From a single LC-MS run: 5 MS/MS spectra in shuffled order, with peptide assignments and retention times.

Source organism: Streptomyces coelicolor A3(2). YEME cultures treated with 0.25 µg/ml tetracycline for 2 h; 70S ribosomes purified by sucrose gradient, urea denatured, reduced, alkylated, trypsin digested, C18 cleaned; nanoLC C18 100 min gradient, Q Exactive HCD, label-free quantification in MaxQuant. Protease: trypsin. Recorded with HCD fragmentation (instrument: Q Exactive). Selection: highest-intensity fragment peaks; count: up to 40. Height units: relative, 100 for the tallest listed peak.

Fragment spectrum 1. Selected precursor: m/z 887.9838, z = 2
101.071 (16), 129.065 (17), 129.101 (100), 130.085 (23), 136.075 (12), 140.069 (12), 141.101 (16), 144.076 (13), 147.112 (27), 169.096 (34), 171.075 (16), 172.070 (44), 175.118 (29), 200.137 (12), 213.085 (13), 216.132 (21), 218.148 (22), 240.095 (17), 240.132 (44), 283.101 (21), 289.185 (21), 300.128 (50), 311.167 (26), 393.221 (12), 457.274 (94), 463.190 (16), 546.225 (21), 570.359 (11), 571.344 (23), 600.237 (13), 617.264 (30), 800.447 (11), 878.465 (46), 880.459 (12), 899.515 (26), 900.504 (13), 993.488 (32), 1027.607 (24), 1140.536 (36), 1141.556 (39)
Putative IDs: {"[Carbamyl]-QQYTAIKVTEIPAAAK": 0.90}
Peak assignments:
101.071 16 imm Q
129.065 17 unassigned
129.101 100 y1-H2O
130.085 23 y1-NH3
136.075 12 imm Y
140.069 12 unassigned
141.101 16 internal PA-CO
144.076 13 a1
147.112 27 y1
169.096 34 internal PA
171.075 16 unassigned
172.070 44 b1
175.118 29 unassigned
200.137 12 y2-H2O
213.085 13 unassigned
216.132 21 unassigned
218.148 22 y2
240.095 17 unassigned
240.132 44 internal PAA
283.101 21 b2-NH3
289.185 21 y3
300.128 50 b2
311.167 26 internal PAAA
393.221 12 unassigned
457.274 94 y5
463.190 16 b3
546.225 21 b4-H2O
570.359 11 y6
571.344 23 unassigned
600.237 13 unassigned
617.264 30 b5-H2O
800.447 11 y8
878.465 46 unassigned
880.459 12 unassigned
899.515 26 y9
900.504 13 unassigned
993.488 32 unassigned
1027.607 24 y10
1140.536 36 unassigned
1141.556 39 unassigned
RT: 51.5 min

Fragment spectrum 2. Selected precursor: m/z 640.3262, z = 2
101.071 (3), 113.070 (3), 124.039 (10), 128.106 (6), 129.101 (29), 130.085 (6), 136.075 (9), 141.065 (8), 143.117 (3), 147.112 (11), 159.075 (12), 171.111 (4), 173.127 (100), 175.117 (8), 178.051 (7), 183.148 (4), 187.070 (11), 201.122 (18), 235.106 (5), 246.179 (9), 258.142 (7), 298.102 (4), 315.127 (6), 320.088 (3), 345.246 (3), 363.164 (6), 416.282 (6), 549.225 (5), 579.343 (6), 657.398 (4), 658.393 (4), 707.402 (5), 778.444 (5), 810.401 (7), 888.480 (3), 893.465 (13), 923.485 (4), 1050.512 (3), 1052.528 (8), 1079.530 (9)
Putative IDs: {"SLGEN[Deamidated]AQYAVVK": 0.99}
Peak assignments:
101.071 3 imm Q
113.070 3 unassigned
124.039 10 unassigned
128.106 6 unassigned
129.101 29 y1-H2O
130.085 6 y1-NH3
136.075 9 imm Y
141.065 8 unassigned
143.117 3 internal LG-CO
147.112 11 y1
159.075 12 internal GE-CO
171.111 4 internal LG
173.127 100 a2
175.117 8 unassigned
178.051 7 unassigned
183.148 4 unassigned
187.070 11 internal GE
201.122 18 b2
235.106 5 internal YA
246.179 9 y2
258.142 7 b3
298.102 4 unassigned
315.127 6 internal N[Deamidated]AQ
320.088 3 unassigned
345.246 3 y3
363.164 6 internal AQY
416.282 6 y4
549.225 5 unassigned
579.343 6 y5
657.398 4 unassigned
658.393 4 unassigned
707.402 5 y6
778.444 5 y7
810.401 7 unassigned
888.480 3 unassigned
893.465 13 y8
923.485 4 unassigned
1050.512 3 unassigned
1052.528 8 unassigned
1079.530 9 y10
RT: 30.8 min

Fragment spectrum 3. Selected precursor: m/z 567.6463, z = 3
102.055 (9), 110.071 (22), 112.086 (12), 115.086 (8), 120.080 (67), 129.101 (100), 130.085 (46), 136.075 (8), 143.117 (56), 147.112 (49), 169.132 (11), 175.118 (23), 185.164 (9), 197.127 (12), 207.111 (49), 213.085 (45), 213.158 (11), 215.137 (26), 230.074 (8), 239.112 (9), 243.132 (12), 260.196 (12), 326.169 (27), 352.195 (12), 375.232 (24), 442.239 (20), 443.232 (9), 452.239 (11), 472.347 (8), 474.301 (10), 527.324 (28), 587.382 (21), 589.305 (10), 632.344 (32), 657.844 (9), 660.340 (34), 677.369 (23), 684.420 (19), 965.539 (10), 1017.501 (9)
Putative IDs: {"GLRDFAKDNPN[Deamidated]LVIK": 0.98}
Peak assignments:
102.055 9 unassigned
110.071 22 unassigned
112.086 12 imm R-NH3
115.086 8 unassigned
120.080 67 imm F
129.101 100 y1-H2O
130.085 46 y1-NH3
136.075 8 unassigned
143.117 56 a2
147.112 49 y1
169.132 11 unassigned
175.118 23 unassigned
185.164 9 internal LV-CO
197.127 12 unassigned
207.111 49 unassigned
213.085 45 internal PN[Deamidated]
213.158 11 internal LV
215.137 26 unassigned
230.074 8 internal DN
239.112 9 unassigned
243.132 12 unassigned
260.196 12 y2
326.169 27 internal PN[Deamidated]L
352.195 12 unassigned
375.232 24 unassigned
442.239 20 b4
443.232 9 b8-H2O^2
452.239 11 b8^2
472.347 8 y4
474.301 10 unassigned
527.324 28 unassigned
587.382 21 y5
589.305 10 b5
632.344 32 a6
657.844 9 unassigned
660.340 34 b6
677.369 23 unassigned
684.420 19 y6
965.539 10 unassigned
1017.501 9 b9
RT: 49.2 min

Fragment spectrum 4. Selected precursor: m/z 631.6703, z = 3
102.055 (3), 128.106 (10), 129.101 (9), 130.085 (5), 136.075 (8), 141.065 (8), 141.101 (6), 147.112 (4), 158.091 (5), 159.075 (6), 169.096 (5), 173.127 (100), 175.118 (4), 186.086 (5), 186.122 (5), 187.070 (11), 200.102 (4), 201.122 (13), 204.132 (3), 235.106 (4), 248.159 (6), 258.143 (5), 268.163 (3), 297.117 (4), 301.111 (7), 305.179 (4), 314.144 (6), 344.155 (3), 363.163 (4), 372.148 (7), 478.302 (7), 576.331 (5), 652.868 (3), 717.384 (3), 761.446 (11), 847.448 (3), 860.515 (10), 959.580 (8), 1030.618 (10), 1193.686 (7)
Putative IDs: {"SLGENAQYAVVK[Carbamidomethyl]NTLTK": 0.90}
Peak assignments:
102.055 3 imm E
128.106 10 unassigned
129.101 9 y1-H2O
130.085 5 y1-NH3
136.075 8 imm Y
141.065 8 unassigned
141.101 6 unassigned
147.112 4 y1
158.091 5 internal NA-CO
159.075 6 internal GE-CO
169.096 5 unassigned
173.127 100 a2
175.118 4 unassigned
186.086 5 internal NA
186.122 5 unassigned
187.070 11 internal GE
200.102 4 internal AQ
201.122 13 b2
204.132 3 unassigned
235.106 4 internal YA
248.159 6 y2
258.143 5 b3
268.163 3 unassigned
297.117 4 unassigned
301.111 7 internal GEN
305.179 4 unassigned
314.144 6 internal NAQ
344.155 3 unassigned
363.163 4 internal AQY
372.148 7 internal GENA
478.302 7 unassigned
576.331 5 y5
652.868 3 unassigned
717.384 3 unassigned
761.446 11 y6
847.448 3 unassigned
860.515 10 y7
959.580 8 y8
1030.618 10 y9
1193.686 7 y10
RT: 42.5 min

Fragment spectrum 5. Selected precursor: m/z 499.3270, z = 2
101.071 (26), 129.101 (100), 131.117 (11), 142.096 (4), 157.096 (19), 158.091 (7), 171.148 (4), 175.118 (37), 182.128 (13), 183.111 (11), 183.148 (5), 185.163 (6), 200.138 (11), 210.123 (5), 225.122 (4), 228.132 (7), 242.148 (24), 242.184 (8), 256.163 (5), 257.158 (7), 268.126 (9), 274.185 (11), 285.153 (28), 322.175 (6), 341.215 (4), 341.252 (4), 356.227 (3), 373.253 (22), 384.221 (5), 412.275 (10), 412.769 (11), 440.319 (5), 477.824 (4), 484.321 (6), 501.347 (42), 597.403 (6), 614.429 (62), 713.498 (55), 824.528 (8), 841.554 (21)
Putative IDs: {"[Carbamyl]-IQVIKVVR": 0.90}
Peak assignments:
101.071 26 imm Q
129.101 100 a1
131.117 11 unassigned
142.096 4 unassigned
157.096 19 b1
158.091 7 y1-NH3
171.148 4 unassigned
175.118 37 y1
182.128 13 unassigned
183.111 11 unassigned
183.148 5 unassigned
185.163 6 unassigned
200.138 11 internal QV-CO
210.123 5 unassigned
225.122 4 unassigned
228.132 7 internal QV
242.148 24 unassigned
242.184 8 internal IK
256.163 5 unassigned
257.158 7 a2
268.126 9 b2-NH3
274.185 11 y2
285.153 28 b2
322.175 6 unassigned
341.215 4 internal QVI
341.252 4 internal VIK
356.227 3 a3
373.253 22 y3
384.221 5 b3
412.275 10 b7^2
412.769 11 y7-NH3^2
440.319 5 internal VIKV
477.824 4 unassigned
484.321 6 y4-NH3
501.347 42 y4
597.403 6 y5-NH3
614.429 62 y5
713.498 55 y6
824.528 8 y7-NH3
841.554 21 y7
RT: 57.5 min